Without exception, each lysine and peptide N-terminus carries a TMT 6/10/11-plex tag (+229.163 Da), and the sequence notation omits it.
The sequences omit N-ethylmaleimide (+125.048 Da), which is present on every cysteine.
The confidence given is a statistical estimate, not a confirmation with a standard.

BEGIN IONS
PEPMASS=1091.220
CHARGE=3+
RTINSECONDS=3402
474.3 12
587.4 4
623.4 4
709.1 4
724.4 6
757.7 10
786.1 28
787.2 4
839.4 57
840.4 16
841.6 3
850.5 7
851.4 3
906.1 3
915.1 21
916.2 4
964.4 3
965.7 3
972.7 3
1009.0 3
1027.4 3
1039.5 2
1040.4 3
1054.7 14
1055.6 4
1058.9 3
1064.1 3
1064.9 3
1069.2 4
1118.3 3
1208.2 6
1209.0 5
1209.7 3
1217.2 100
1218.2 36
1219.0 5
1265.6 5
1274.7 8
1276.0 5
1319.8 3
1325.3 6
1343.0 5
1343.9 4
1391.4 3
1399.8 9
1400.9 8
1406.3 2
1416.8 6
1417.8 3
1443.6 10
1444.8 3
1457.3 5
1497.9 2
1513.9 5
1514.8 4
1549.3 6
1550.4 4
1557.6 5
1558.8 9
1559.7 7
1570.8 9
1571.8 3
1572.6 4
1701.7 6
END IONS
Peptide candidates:
- EDIHDPTYQDEEGPPPKLEYVWR - confident
Modified residues: only the fixed ones; Calculated monoisotopic mass: 3270.6239 Da; Intensity explained: 67%; Cleavages seen: 14 of 22; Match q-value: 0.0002; Protein's organism: Mus musculus
Explained peaks: 474.3 [b2], 587.4 [b3], 623.4 [y4], 724.4 [b4], 757.7 [y10^2], 786.1 [y11^2], 839.4 [b5], 840.4 [b5 M+1], 850.5 [y12^2], 915.1 [y13^2], 972.7 [y14^2], 1217.2 [y18^2], 1265.6 [y19-H2O^2], 1274.7 [y19^2], 1319.8 [y8], 1325.3 [b19^2], 1399.8 [y21^2 or y9-NH3], 1416.8 [y9], 1417.8 [y9 M+1], 1443.6 [b10], 1444.8 [b10 M+1], 1457.3 [y22^2], 1513.9 [y10], 1514.8 [y10 M+1], 1549.3 [b22^2], 1570.8 [y11], 1571.8 [y11 M+1], 1572.6 [b11], 1701.7 [b12]

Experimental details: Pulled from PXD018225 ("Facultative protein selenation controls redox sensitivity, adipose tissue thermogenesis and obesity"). Sampled organism(s): Mus musculus. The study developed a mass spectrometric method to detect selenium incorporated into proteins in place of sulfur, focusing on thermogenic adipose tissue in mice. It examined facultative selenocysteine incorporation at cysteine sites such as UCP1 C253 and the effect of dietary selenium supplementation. Proteins were digested with trypsin. Peptides were fragmented with CID and the spectra were recorded on LTQ Orbitrap Velos. Fragment m/z values are accurate only to about 0.5.